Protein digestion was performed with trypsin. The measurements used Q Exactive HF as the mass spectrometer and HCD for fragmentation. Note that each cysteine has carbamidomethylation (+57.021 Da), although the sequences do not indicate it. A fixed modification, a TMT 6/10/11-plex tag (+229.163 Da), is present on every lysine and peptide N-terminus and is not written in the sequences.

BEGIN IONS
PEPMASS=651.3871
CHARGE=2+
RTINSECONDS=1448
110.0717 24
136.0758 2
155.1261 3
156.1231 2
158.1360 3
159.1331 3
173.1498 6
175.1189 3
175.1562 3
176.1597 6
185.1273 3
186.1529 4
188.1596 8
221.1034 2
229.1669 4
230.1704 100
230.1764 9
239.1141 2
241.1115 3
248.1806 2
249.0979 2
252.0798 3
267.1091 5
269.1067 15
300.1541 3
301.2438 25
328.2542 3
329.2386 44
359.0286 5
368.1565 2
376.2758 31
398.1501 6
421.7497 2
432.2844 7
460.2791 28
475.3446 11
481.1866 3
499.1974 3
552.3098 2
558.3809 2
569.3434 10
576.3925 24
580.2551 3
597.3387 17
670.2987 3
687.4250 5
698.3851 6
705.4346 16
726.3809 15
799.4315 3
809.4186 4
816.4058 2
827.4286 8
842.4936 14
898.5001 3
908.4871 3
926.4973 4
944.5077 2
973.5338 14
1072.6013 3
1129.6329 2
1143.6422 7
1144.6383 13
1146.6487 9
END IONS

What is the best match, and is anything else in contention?
1. VMHETVK	99%

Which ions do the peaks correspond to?
immonium H at 110.0717 | cleaved tag at 230.1704 | internal HE-CO at 239.1141 | internal MH-CO at 241.1115 | internal HE-H2O at 249.0979 | internal HE at 267.1091 | internal MH at 269.1067 | a1 at 301.2438 | b1 at 329.2386 | internal HET at 368.1565 | y1 at 376.2758 | internal MHE at 398.1501 | y5++ at 421.7497 | a2 at 432.2844 | b2 at 460.2791 | y2 at 475.3446 | internal MHET at 499.1974 | y3-H2O at 558.3809 | a3 at 569.3434 | y3 at 576.3925 | b3 at 597.3387 | y4-H2O at 687.4250 | a4 at 698.3851 | y4 at 705.4346 | b4 at 726.3809 | a5 at 799.4315 | b5-H2O at 809.4186 | b5 at 827.4286 | y5 at 842.4936 | a6 at 898.5001 | b6-H2O at 908.4871 | b6 at 926.4973 | y6 at 973.5338

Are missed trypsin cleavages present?
Zero.

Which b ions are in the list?
b1, b2, b3, b4, b5 and b6.

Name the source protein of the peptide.
Hexokinase-2 (HK2, P52789), residues 874 to 880.